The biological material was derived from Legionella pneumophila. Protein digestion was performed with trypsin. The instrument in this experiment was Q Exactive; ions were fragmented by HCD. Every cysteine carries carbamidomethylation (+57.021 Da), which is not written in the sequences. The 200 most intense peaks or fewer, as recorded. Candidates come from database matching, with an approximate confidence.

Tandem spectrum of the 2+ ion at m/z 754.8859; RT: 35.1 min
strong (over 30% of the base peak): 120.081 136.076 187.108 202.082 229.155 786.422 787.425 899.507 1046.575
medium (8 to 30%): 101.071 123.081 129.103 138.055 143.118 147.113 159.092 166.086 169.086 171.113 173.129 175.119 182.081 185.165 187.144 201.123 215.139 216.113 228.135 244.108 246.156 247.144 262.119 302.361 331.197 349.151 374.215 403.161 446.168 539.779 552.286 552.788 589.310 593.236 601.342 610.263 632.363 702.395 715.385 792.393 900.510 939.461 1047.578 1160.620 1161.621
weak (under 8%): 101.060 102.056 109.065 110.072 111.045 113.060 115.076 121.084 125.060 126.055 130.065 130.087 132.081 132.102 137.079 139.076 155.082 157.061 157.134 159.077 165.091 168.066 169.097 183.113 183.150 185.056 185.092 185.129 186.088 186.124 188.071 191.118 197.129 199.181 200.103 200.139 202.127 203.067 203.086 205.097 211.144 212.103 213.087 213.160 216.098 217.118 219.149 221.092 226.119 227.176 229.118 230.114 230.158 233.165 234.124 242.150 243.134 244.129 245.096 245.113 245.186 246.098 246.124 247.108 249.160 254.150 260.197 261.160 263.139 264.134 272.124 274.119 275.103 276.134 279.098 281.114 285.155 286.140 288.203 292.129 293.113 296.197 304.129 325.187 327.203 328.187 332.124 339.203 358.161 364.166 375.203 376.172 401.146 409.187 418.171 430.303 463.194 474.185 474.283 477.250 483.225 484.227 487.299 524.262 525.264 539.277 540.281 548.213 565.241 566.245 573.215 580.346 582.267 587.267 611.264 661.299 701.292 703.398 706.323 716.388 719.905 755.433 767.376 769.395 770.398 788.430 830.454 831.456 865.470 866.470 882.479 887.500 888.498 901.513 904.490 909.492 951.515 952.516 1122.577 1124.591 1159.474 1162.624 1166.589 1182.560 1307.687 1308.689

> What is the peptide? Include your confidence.
SNFNFIANNLQAR (0.99)

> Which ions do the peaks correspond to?
175.119 y(1) | 246.156 y(2) | 374.215 y(3) | 487.299 y(4) | 601.342 y(5) | 715.385 y(6) | 786.422 y(7) | 899.507 y(8) | 1046.575 y(9) | 1160.620 y(10) | 1307.687 y(11) | 202.082 b(2) | 349.151 b(3) | 463.194 b(4) | 610.263 b(5) | 769.395 y(7)-NH3 | 882.479 y(8)-NH3 | 185.056 b(2)-NH3 | 332.124 b(3)-NH3 | 446.168 b(4)-NH3 | 593.236 b(5)-NH3 | 706.323 b(6)-NH3 | 582.267 a(5) | 375.203 internal-NFI | 409.187 internal-FNF | 101.071 Imm-Q | 120.081 Imm-F | 121.084 Imm-F 13C | 203.086 b(2) 13C | 611.264 b(5) 13C | 716.388 y(6) 13C | 770.398 y(7)-NH3 13C | 787.425 y(7) 13C | 788.430 y(7) 13C2 | 900.510 y(8) 13C | 901.513 y(8) 13C2 | 1047.578 y(9) 13C | 1161.621 y(10) 13C | 1162.624 y(10) 13C2 | 1308.689 y(11) 13C

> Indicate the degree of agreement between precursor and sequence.
From the calculated m/z, 754.8839, an error of +2.7 ppm follows.

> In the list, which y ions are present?
y1, y2, y3, y4, y5, y6, y7, y8, y9, y10 and y11.